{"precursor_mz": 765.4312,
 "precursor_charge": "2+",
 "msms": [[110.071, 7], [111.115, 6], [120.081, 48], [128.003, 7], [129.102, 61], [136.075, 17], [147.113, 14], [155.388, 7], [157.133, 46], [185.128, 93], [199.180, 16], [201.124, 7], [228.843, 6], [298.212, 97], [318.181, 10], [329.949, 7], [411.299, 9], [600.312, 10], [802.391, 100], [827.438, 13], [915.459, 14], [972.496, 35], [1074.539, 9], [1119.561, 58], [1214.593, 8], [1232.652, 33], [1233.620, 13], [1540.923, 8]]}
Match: AIILFGLPAEKDDK [good]
PTMs: none
Elemental formula: C71H116N16O21
Precursor error: -1.5 ppm
Share of listed intensity explained: 80%
Bond coverage: 6 of 13
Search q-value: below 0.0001
Protein: Delta-aminolevulinic acid dehydratase (hemB21, A0A060HM47)
Organism: Nitrososphaera viennensis
Stretches of unproven order: A1-I2, G6-L7, P8-D13
Annotated peaks: 120.081: immonium F; 129.102: y1-18; 147.113: y1; 157.133: a2; 185.128: b2; 298.212: b3; 318.181: LFG internal; 411.299: b4; 802.391: y7; 972.496: y9; 1119.561: y10; 1232.652: y11

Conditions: The sample was taken from Nitrososphaera viennensis EN76. Conditions of this sample: strain: EN76; material: cells; treatment: copper limitation (TETA chelator); time: 13 days; extract: TRIzol protein extract. Digestion enzyme: trypsin. Instrument: Q Exactive Plus. These are deconvoluted peaks, so an ion of higher charge, the precursor included, can appear at its 1+ m/z.